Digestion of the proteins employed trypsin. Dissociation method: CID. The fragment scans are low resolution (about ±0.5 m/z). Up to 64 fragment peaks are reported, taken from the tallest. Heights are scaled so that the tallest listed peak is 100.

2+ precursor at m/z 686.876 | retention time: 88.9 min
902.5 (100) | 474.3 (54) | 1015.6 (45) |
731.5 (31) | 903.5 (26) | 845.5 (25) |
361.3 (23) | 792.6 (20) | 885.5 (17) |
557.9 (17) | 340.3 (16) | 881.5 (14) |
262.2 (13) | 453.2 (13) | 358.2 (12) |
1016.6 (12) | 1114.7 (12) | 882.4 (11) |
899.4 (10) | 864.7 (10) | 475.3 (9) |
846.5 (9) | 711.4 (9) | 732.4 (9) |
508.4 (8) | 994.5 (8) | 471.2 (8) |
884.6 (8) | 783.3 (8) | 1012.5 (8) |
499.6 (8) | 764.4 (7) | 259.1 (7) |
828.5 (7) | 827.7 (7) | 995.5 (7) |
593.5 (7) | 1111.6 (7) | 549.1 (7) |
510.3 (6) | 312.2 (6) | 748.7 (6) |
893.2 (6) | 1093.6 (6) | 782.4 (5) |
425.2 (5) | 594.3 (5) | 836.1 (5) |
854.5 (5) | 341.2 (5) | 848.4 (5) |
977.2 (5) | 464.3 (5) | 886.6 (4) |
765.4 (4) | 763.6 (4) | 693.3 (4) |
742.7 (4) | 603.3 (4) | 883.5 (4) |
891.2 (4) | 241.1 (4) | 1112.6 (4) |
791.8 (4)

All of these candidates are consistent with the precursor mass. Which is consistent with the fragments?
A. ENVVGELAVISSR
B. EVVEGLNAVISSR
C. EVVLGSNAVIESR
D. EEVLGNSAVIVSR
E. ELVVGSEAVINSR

D.

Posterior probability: 0.99
Ion assignments: b2-H2O+ (241.1); b2+ (259.1); y2+ (262.2); b3-H2O+ (340.3); b3+ (358.2); y3+ (361.3); b4-H2O+ (453.2); b4+ (471.2); y4+ (474.3); y4+ iso1 (475.3); y10++ (508.4); b5-H2O+ (510.3); y11++ (557.9); b7-H2O+ (711.4); y7+ (731.5); y7+ iso1 (732.4); b8-H2O+ (782.4); b8-NH3+ (783.3); y8-NH3+ (828.5); y8+ (845.5); y8+ iso1 (846.5); b9-H2O+ (881.5); y9-H2O+ (884.6); y9-NH3+ (885.5); y9-NH3+ iso1 (886.6); b9+ (899.4); y9+ (902.5); y9+ iso1 (903.5); b10-H2O+ (994.5); b10+ (1012.5); y10+ (1015.6); y10+ iso1 (1016.6); b11-H2O+ (1093.6); b11+ (1111.6); b11+ iso1 (1112.6); y11+ (1114.7)